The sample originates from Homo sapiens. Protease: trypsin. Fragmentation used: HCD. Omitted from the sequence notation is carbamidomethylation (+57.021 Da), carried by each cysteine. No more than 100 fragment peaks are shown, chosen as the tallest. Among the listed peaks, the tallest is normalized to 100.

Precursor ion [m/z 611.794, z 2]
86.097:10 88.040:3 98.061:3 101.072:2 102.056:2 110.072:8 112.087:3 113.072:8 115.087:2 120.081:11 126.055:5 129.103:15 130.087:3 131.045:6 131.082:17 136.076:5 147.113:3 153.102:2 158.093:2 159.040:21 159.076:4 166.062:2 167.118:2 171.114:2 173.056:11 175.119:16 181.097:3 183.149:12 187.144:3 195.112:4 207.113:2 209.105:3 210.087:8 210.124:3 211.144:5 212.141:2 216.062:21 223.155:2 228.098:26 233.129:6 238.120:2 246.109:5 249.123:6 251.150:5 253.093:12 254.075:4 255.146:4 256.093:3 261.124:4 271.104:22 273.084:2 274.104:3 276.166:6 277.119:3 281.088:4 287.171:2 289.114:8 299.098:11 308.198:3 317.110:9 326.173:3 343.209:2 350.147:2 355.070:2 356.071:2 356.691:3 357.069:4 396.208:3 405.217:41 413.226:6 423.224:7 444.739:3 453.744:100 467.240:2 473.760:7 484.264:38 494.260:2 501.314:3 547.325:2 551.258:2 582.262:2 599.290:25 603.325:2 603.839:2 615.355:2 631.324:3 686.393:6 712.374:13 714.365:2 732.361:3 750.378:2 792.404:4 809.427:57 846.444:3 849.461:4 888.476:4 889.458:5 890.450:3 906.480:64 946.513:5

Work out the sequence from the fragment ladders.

The neutral mass calculated from the precursor m/z 611.794 and charge 2+ is 1221.573 Da.

y-ion ladder, read starting at the C-terminus, from H2O plus a proton (19.018):
y1 175.119: +156.101 = R
y2 276.166: +101.047 = T
y3 413.226: +137.060 = H
y4 484.264: +71.038 = A
y5 599.290: +115.026 = D
y6 712.374: +113.084 = L/I
y7 809.427: +97.053 = P
y8 906.480: +97.053 = P
Between the last y ion and the whole peptide (MH+): 316.10 = an open gap

b series, read from the N-terminus, beginning at a proton (1.007):
b1 159.040: +158.033 = D with the terminal +43.01
b2 216.062: +57.022 = G
b3 317.110: +101.048 = T

So the match is (carb)-DGTPPIDAHTR, and its mass works out to 1221.574 Da. Note that the steps do not separate L from I.

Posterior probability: 0.99
Fragment annotation:
- 453.744: y8++
- 906.480: y8+
- 809.427: y7+
- 405.217: y7++
- 484.264: y4+
- 599.290: y5+
- 216.062: b2+
- 159.040: b1+
- 131.082: internal GT-CO
- 175.119: y1+
- 712.374: y6+
- 183.149: internal PI-CO
- 299.098: b3-H2O+
- 86.097: immonium L/I
- 317.110: b3+
- 289.114: a3+
- 110.072: immonium H
- 423.224: internal PPID
- 131.045: a1+
- 413.226: y3+
- 276.166: y2+
- 889.458: y8-NH3+
- 211.144: internal PI
- 888.476: y8-H2O+
- 159.076: internal GT
- 792.404: y7-NH3+
- 195.112: internal PP
- 444.739: y8-H2O++
- 209.105: internal AH
- 326.173: internal PID
- 396.208: y7-H2O++
- 308.198: internal PPI
- 356.691: y6++
- 112.087: immonium R-NH3
- 631.324: internal PPIDAH
- 88.040: immonium D
- 582.262: y5-NH3+
- 167.118: internal PP-CO
- 158.093: y1-NH3+
- 494.260: internal PPIDA
- 467.240: y4-NH3+